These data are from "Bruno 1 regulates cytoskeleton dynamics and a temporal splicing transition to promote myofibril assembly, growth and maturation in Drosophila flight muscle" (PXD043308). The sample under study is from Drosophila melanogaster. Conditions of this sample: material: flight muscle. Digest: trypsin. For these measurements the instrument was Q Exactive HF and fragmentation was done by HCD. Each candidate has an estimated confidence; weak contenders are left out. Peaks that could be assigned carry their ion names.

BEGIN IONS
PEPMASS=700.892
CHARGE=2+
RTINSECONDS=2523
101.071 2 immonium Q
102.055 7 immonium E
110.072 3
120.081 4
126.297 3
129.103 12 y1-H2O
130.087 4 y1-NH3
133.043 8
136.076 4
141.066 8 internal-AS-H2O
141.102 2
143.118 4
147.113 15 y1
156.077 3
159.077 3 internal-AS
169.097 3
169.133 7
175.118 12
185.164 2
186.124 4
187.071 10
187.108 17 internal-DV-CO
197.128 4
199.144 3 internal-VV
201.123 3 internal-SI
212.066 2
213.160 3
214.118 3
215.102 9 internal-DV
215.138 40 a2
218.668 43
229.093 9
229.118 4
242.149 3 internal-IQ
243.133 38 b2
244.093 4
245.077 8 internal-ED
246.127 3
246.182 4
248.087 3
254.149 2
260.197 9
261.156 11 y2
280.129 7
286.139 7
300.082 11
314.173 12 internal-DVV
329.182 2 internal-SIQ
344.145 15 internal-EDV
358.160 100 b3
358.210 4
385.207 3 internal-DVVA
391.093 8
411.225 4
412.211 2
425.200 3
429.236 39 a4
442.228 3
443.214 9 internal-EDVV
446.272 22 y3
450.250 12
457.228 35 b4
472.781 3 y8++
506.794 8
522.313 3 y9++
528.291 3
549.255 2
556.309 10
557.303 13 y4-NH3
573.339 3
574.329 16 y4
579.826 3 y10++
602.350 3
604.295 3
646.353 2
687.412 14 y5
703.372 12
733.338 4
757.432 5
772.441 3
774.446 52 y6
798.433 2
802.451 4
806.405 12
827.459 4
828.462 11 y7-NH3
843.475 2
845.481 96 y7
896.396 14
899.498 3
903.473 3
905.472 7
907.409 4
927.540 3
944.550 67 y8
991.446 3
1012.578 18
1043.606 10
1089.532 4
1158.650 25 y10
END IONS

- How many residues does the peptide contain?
  A total of 12 residues.

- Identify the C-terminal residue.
  Lysine, i.e. K.

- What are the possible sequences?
  LEDVVASIQK[Carbamidomethyl]NK
Conf.: probable, 90%

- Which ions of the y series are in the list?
  y1, y2, y3, y4, y5, y6, y7, y8, y9 and y10.